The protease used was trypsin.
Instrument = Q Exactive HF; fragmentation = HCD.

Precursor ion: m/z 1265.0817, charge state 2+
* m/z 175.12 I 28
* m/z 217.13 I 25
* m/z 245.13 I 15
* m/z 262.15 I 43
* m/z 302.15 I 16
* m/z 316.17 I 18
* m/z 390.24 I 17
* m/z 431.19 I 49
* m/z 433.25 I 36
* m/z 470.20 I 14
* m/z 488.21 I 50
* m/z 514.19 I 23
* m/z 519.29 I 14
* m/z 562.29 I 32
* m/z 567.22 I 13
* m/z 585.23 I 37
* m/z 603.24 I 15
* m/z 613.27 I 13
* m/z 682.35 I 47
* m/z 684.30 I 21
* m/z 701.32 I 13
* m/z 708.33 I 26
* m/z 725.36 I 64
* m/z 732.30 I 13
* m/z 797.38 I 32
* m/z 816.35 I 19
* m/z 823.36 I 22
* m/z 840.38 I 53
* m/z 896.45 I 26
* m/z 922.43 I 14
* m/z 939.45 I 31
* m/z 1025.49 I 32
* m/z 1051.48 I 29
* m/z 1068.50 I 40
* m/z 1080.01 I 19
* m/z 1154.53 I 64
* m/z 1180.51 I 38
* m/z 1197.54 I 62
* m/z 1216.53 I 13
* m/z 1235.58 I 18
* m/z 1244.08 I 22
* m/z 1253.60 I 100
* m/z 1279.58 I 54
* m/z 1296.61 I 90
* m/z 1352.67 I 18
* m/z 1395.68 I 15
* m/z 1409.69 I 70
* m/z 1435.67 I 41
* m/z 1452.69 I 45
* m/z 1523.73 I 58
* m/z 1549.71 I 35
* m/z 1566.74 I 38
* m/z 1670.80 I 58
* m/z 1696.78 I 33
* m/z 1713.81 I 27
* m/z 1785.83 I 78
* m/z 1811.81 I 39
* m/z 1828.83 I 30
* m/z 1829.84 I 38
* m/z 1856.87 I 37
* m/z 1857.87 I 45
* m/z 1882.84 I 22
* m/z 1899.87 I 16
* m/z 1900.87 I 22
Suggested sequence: VNDGPFADFNGVVEEVDYEK(+43.01)SR
Confidence: probable
Modified residues: carbamylation on K20
Formula: C110H161N29O40
Monoisotopic mass: 2528.1456 Da
Mass error: +1.3 ppm
Cleavages seen: 16 of 21
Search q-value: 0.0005
Stretches of unproven order: V1-F6
Fragment ions:
175.12 → y1
217.13 → internal PF-28
245.13 → internal PF
262.15 → y2
302.15 → internal GPF
316.17 → internal PFA
431.19 → internal PFAD
433.25 → y3
562.29 → y4
684.30 → b7-17
701.32 → b7
708.33 → y5-17
725.36 → y5
816.35 → b8
823.36 → y6-17
840.38 → y6
922.43 → y7-17
939.45 → y7
1068.50 → y8
1180.51 → y9-17
1197.54 → y9
1216.53 → b12-17
1279.58 → y10-17
1296.61 → y10
1395.68 → y11
1435.67 → y12-17
1452.69 → y12
1549.71 → y13-17
1566.74 → y13
1696.78 → y14-17
1713.81 → y14
1811.81 → y15-17
1828.83 → y15
1829.84 → y15 isotope
1882.84 → y16-17
1899.87 → y16
1900.87 → y16 isotope